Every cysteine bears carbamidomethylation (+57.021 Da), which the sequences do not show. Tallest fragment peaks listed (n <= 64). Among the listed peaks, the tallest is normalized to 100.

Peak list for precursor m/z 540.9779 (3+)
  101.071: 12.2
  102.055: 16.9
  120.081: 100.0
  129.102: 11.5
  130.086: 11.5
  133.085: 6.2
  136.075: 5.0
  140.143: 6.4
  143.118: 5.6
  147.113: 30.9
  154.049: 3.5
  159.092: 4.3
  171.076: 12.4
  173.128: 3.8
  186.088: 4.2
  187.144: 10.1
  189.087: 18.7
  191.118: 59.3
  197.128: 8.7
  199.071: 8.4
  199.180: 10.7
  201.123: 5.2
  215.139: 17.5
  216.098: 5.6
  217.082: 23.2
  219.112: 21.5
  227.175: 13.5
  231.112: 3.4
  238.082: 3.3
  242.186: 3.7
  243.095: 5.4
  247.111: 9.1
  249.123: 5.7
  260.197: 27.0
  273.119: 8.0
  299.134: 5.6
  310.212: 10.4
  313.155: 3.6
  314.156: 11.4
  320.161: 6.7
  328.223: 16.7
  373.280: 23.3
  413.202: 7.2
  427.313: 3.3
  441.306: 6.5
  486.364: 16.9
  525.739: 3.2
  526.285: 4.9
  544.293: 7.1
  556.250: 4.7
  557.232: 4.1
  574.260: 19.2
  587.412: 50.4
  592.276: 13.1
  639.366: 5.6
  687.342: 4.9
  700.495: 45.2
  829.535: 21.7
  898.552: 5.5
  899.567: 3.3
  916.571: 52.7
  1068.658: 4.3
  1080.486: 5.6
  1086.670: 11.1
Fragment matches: 147.113 (y1), 260.197 (y2), 373.280 (y3), 187.144 (y3^2), 486.364 (y4), 587.412 (y5), 700.495 (y6), 829.535 (y7), 916.571 (y8), 1086.670 (y10), 219.112 (b2), 320.161 (b3), 592.276 (b6), 129.102 (y1-18), 130.086 (y1-17), 242.186 (y2-18), 898.552 (y8-18), 1068.658 (y10-18), 574.260 (b6-18), 687.342 (b7-18), 191.118 (a2), 171.076 (internal TS-18), 173.128 (internal LS-28), 186.088 (internal QG), 189.087 (internal TS), 197.128 (internal LT-18), 199.071 (internal SE-18), 199.180 (internal LL-28), 201.123 (internal LS), 215.139 (internal LT), 216.098 (internal SQ), 217.082 (internal SE), 227.175 (internal LL), 231.112 (internal FT-18), 249.123 (internal FT), 273.119 (internal SQG), 310.212 (internal LTL-18), 328.223 (internal LTL), 441.306 (internal LTLL), 101.071 (imm. Q), 102.055 (imm. E), 120.081 (imm. F)
Ranked matches:
#1 AFTSQGLSELTLLLK | 99%
Modified residues: none
Elemental formula: C74H125N17O23
Theoretical neutral mass: 1619.9134 Da
Mass error: -1.0 ppm
Intensity explained: 87%
Backbone bonds with an ion: 12 of 14
Protein: eIF5-mimic protein 2-A (bzw1a, Q6PD83)
Species: Danio rerio
Order not fixed by the main ion series: A1-F2, S4-Q5

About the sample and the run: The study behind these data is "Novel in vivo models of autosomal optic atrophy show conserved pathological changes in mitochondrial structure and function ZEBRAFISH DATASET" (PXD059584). The material is from Danio rerio. Sample conditions: material: larval heads. The digesting enzyme was trypsin. Spectra were acquired on Q Exactive. Fragment peaks have been charge-reduced to 1+ wherever their charge could be determined.